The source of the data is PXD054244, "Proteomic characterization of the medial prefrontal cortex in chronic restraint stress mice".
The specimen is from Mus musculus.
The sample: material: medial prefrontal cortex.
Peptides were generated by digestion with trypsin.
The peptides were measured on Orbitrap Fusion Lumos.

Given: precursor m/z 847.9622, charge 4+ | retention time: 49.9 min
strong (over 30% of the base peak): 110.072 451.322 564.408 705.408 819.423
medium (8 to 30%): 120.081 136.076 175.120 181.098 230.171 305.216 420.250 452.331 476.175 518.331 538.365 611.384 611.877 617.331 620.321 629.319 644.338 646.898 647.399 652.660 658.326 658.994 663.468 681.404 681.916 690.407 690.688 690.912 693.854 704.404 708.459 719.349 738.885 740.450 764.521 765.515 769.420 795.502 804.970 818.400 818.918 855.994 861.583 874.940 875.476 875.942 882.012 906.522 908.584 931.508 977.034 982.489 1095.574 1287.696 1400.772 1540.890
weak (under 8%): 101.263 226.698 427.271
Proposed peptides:
1) [TMTpro]-NVADDYIHTAAC[Carbamidomethyl]LHSLALEEPTVIK[TMTpro] (confident, 99%)
Modifications: a TMTpro tag on the N-terminus, carbamidomethylation on C12 and a TMTpro tag on K25
Molecular formula: C138[13C]14H244N34[15N]4O46S
Calculated mass: 3387.7994 Da
Precursor mass error: +6.0 ppm
Backbone bonds with an ion: 13 of 24
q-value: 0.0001
From protein: Sorting nexin-5 (Snx5, Q9D8U8)
Location: 239-263
Measured neutral mass: 3387.820 Da
Peaks accounted for: 451.32 is y1, 564.41 is y2, 764.52 is y4, 861.58 is y5, 518.33 is b2, 704.40 is b4, 819.42 is b5, 982.49 is b6, 1095.57 is b7, 818.40 is b12^2, 874.94 is b13^2, 629.32 is b14^3, 658.33 is b15^3, 693.85 is b10-H2O^2, 110.07 is imm H, 136.08 is imm Y, 305.22 is cleaved tag